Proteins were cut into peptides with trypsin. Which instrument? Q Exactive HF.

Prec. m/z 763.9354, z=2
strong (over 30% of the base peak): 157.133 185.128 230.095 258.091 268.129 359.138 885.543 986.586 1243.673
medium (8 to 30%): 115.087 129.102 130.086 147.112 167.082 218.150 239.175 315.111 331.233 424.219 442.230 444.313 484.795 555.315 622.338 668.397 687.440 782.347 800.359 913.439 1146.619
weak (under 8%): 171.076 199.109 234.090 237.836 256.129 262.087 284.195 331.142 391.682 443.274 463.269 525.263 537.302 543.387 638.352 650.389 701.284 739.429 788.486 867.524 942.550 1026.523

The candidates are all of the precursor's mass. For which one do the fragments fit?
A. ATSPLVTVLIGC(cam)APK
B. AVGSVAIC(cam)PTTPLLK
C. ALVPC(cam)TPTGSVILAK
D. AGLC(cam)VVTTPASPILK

Candidate C. Counting the matched b and y ions gives 1 for A, 1 for B, 15 for C and 1 for D.

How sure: 99%
Identified fragments: 129.102: y1-H2O, 130.086: y1-NH3, 147.112: y1, 157.133: a2, 185.128: b2, 199.109: int TP, 218.150: y2, 230.095: int PC(cam)-CO, 234.090: int C(cam)T-CO, 256.129: int PTG, 258.091: int PC(cam), 262.087: int C(cam)T, 284.195: b3, 331.233: y3, 359.138: int PC(cam)T, 442.230: int PTGSV, 443.274: y9 2+, 444.313: y4, 484.795: y10-H2O 2+, 543.387: y5, 555.315: int PTGSVI, 622.338: y12 2+, 687.440: y7, 788.486: y8, 867.524: y9-H2O, 885.543: y9, 986.586: y10, 1146.619: y11, 1243.673: y12